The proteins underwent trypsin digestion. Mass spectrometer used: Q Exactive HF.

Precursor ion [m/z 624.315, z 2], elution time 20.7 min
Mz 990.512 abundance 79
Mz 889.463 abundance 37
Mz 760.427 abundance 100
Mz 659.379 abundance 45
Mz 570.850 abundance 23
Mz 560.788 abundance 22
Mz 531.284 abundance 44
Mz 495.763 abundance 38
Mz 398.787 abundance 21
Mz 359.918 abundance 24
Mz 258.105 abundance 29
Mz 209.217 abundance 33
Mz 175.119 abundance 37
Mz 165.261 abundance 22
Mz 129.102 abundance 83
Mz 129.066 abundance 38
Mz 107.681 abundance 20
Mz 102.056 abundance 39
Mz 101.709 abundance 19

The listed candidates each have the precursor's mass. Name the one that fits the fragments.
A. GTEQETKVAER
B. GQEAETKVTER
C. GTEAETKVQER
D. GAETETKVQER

GAETETKVQER, candidate D. How many b and y ions does each candidate match? 1 for A, 1 for B, 5 for C and 9 for D.

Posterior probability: 99%
Fragment assignments:
imm E	102.06
b2	129.07
y1	175.12
b3	258.11
y8 2+	495.76
y4	531.28
y5	659.38
y6	760.43
y7	889.46
y8	990.51